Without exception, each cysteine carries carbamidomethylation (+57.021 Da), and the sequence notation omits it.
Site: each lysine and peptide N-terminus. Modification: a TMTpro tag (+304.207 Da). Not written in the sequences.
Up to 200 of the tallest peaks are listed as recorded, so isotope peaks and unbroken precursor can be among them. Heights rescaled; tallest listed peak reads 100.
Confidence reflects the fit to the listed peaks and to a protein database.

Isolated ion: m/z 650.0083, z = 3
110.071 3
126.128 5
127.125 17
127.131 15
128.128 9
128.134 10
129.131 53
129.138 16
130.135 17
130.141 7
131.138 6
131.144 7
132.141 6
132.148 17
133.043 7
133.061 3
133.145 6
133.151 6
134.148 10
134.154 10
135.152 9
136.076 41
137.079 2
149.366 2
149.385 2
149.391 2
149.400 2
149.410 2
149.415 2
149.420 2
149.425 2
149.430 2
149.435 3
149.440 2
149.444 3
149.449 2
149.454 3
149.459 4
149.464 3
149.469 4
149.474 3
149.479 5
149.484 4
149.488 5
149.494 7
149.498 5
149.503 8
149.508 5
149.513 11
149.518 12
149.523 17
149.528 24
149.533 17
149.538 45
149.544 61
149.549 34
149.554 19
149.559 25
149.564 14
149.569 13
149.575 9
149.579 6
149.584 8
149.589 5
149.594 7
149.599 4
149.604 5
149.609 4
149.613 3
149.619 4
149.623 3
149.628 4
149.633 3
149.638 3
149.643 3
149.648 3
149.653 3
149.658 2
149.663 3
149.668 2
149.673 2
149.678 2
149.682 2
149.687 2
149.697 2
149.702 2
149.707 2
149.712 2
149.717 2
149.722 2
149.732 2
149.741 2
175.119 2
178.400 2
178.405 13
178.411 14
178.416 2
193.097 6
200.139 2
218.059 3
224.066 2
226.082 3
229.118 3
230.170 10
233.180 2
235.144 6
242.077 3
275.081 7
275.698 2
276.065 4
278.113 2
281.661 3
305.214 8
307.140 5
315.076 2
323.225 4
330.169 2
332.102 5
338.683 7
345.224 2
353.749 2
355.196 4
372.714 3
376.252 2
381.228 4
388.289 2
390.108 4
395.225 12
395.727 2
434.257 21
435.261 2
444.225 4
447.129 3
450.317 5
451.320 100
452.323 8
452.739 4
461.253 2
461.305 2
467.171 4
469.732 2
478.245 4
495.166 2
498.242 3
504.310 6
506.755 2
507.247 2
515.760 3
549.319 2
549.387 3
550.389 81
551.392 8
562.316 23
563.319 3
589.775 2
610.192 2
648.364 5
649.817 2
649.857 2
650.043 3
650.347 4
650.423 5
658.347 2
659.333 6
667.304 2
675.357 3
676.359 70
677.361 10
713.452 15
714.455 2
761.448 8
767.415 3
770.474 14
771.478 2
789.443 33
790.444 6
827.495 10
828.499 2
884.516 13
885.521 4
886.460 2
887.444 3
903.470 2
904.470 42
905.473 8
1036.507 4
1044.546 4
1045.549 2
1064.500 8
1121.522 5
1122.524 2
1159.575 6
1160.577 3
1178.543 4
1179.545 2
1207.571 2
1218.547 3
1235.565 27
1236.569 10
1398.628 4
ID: EQNIDCGGGYVK 0.99
Mods: only the fixed ones | Monoisotopic mass: 1947.0017 Da | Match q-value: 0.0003 | From protein: Calreticulin (CALR, P27797) | Location: 100-111 | Neutral mass: 1947.003 Da | Termini: one end was not made by the enzyme | Order not fixed by the main ion series: none
What each peak is: 126.128 reporter; 127.125 reporter; 127.131 reporter; 128.128 reporter; 128.134 reporter; 129.131 reporter; 129.138 reporter; 130.135 reporter; 130.141 reporter; 131.138 reporter; 131.144 reporter; 132.141 reporter; 132.148 reporter; 133.043 imm C(cam); 133.145 reporter; 133.151 reporter; 134.148 reporter; 134.154 reporter; 135.152 reporter; 136.076 imm Y; 137.079 imm Y M+1; 218.059 CG internal; 229.118 ID internal; 275.081 CGG internal; 275.698 y2²⁺; 276.065 DC internal; 278.113 GGY internal; 305.214 whole tag; 332.102 CGGG internal; 390.108 DCGG internal; 434.257 b1; 435.261 b1 M+1; 451.320 y1; 452.323 y1 M+1; 550.389 y2; 551.392 y2 M+1; 562.316 b2; 563.319 b2 M+1; 648.364 a3; 658.347 b3-H2O; 659.333 b3-NH3; 676.359 b3; 677.361 b3 M+1; 713.452 y3; 714.455 y3 M+1; 761.448 a4; 770.474 y4; 771.478 y4 M+1; 789.443 b4; 790.444 b4 M+1; 827.495 y5; 828.499 y5 M+1; 884.516 y6; 885.521 y6 M+1; 886.460 b5-H2O; 887.444 b5-NH3; 904.470 b5; 905.473 b5 M+1; 1036.507 a6; 1044.546 y7; 1045.549 y7 M+1; 1064.500 b6; 1121.522 b7; 1122.524 b7 M+1; 1159.575 y8; 1160.577 y8 M+1; 1178.543 b8; 1179.545 b8 M+1; 1207.571 a9; 1218.547 b9-NH3; 1235.565 b9; 1236.569 b9 M+1; 1398.628 b10

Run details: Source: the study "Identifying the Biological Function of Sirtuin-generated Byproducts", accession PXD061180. Organism(s): Homo sapiens. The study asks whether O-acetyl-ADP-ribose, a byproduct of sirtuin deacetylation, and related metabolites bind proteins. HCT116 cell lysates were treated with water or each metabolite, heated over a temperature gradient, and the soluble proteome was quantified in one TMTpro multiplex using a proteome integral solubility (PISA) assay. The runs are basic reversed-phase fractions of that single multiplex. The peptides result from digestion with trypsin. Peptides were fragmented with HCD and the spectra were recorded on Orbitrap Fusion Lumos.